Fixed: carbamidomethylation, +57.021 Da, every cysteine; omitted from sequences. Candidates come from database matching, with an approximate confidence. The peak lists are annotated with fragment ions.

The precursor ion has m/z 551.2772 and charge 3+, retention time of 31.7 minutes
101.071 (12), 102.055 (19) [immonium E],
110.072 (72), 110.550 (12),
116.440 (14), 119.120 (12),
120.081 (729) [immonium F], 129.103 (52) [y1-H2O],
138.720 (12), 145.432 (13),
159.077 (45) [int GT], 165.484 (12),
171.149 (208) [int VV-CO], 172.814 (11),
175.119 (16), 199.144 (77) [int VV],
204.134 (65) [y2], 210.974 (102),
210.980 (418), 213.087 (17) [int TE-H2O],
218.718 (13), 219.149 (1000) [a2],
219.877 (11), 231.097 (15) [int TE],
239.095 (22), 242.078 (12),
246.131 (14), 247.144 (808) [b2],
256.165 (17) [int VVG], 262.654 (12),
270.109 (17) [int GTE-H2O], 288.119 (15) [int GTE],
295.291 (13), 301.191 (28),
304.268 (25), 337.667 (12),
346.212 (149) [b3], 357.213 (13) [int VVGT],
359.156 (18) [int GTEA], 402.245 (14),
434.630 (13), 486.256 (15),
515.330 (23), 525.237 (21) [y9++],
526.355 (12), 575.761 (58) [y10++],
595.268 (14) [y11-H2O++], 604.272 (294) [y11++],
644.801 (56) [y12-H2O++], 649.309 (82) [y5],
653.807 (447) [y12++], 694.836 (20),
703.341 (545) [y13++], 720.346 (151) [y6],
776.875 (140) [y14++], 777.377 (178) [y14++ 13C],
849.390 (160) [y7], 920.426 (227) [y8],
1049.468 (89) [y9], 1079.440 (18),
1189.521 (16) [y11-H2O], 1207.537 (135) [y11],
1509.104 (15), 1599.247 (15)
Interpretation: VFVVGTEAEACREGK
Chance of being right: 0.99
Mods: only the fixed ones; Chemical formula: C70H114N20O24S; Calculated mass: 1650.8036 Da; Precursor mass error: +3.8 ppm; Intensity explained: 85%; Protein: Splicing factor, arginine/serine-rich 19 (SCAF1, Q9H7N4); Location: 352-366; Taxon: Homo sapiens; Order taken from the database: C11-E13, G14-K15

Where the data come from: Sample species: Homo sapiens. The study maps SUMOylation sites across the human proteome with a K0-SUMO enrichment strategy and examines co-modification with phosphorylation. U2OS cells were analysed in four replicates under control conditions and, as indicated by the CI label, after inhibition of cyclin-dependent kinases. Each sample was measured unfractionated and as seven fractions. Conditions of this sample: strain: U2OS; material: cells; extract: SUMO-modified peptides enriched; method: Q Exactive HF, fractionated; fraction: fraction 2. Enzyme: trypsin. Fragmentation was carried out by HCD.